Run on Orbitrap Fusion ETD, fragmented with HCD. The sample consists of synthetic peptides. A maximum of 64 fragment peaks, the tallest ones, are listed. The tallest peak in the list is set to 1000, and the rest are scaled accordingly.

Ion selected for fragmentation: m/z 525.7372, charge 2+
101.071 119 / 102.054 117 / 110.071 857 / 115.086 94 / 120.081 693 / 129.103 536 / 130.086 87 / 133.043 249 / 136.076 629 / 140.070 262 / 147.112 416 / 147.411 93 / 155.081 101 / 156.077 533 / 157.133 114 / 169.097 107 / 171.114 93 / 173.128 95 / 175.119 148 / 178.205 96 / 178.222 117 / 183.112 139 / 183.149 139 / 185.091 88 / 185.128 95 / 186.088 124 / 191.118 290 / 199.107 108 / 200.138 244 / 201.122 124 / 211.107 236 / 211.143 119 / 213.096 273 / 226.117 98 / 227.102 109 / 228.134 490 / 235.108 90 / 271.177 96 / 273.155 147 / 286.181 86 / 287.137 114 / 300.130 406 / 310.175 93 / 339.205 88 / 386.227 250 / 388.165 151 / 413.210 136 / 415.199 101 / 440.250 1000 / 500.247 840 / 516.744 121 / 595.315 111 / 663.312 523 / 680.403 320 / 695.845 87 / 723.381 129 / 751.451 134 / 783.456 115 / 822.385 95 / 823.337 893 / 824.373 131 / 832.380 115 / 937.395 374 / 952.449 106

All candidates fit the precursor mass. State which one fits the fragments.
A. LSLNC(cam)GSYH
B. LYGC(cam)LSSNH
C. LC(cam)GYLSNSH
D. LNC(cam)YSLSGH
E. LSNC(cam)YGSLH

The answer is D. The b and y ion matches total 3 for A, 2 for B, 2 for C, 10 for D and 4 for E.

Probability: 99%
Fragment matches: 823.34 y7 | 110.07 imm. H | 500.25 y5 | 136.08 imm. Y | 156.08 y1 | 663.31 y6 | 228.13 b2 | 300.13 y3 | 937.40 y8 | 213.10 y2 | 133.04 imm. C(cam) | 200.14 a2 | 211.11 b2-NH3 | 388.17 b3 | 183.11 int. SL-H2O | 413.21 y4 | 201.12 int. SL | 173.13 int. SL-CO